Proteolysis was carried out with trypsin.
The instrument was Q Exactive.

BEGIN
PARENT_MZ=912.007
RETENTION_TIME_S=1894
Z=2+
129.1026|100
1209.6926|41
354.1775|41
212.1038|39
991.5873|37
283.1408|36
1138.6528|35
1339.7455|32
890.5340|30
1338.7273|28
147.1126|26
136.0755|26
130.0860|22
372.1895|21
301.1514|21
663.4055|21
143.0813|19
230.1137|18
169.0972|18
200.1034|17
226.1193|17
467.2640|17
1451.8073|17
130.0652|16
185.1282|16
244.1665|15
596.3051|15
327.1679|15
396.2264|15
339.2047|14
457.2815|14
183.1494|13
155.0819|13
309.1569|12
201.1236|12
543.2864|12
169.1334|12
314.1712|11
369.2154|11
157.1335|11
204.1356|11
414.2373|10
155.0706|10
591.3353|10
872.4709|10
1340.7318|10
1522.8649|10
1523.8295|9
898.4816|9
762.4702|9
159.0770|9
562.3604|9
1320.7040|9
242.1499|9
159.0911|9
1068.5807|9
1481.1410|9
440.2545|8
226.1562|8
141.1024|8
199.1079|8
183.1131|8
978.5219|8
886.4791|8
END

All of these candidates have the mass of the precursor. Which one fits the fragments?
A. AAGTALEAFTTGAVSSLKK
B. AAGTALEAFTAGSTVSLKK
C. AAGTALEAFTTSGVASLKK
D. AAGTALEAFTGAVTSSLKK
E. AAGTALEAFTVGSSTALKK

D

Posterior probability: 99%
What each peak is: 129.10 (y(1)-H2O+) | 130.09 (y(1)-NH3+) | 143.08 (b(2)+) | 147.11 (y(1)+) | 157.13 (int. AL-CO) | 159.08 (int. GT) | 183.11 (int. VT-H2O) | 185.13 (int. AL) | 200.10 (b(3)+) | 201.12 (int. VT) | 212.10 (int. AGT-H2O) | 230.11 (int. AGT) | 283.14 (b(4)-H2O+) | 301.15 (b(4)+) | 314.17 (int. ALE) | 354.18 (b(5)-H2O+) | 372.19 (b(5)+) | 467.26 (b(6)-H2O+) | 562.36 (y(5)+) | 596.31 (b(7)-H2O+) | 663.41 (y(6)+) | 762.47 (y(7)+) | 890.53 (y(9)+) | 991.59 (y(10)+) | 1138.65 (y(11)+) | 1209.69 (y(12)+) | 1320.70 (y(13)-H2O+) | 1338.73 (y(13)+) | 1451.81 (y(14)+) | 1522.86 (y(15)+)